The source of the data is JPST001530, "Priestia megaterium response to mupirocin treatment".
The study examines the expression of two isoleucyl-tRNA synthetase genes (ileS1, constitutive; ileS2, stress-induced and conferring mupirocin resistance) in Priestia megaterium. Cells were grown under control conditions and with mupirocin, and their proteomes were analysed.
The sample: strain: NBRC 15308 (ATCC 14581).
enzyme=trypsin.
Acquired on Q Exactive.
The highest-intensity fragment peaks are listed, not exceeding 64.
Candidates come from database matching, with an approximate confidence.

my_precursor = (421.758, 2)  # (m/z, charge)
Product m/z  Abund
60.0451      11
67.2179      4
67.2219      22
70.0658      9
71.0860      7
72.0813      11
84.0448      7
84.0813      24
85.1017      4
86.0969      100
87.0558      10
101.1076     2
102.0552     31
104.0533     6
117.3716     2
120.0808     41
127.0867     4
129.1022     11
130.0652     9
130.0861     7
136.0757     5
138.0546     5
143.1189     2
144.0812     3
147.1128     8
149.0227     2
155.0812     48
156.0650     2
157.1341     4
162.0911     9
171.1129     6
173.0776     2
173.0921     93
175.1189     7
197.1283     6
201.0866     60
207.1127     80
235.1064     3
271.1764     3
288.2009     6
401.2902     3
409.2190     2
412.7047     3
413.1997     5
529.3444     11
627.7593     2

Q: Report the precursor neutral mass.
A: 841.501 Da, i.e. (m/z − 1.00728) × 2.

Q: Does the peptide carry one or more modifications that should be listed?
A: No, nothing to report.

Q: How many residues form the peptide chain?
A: It has 8 residues.

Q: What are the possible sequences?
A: AELGALLR
Certainty: very likely, 95%

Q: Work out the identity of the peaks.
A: 175.1189 -> y1+ | 288.2009 -> y2+ | 401.2902 -> y3+ | 529.3444 -> y5+ | 201.0866 -> b2+ | 271.1764 -> y2-NH3+ | 173.0921 -> a2+ | 143.1189 -> int. LG-CO | 171.1129 -> int. LG | 84.0448 -> Imm-E-H2O | 86.0969 -> Imm-L/I | 102.0552 -> Imm-E

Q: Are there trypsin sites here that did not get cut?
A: Missed cleavages: none.

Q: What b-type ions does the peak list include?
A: b2.

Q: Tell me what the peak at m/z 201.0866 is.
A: The peak at m/z 201.0866 belongs to b2+, i.e. the first 2 residues (AE), charge 1+.

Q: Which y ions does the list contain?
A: y1, y2, y3 and y5.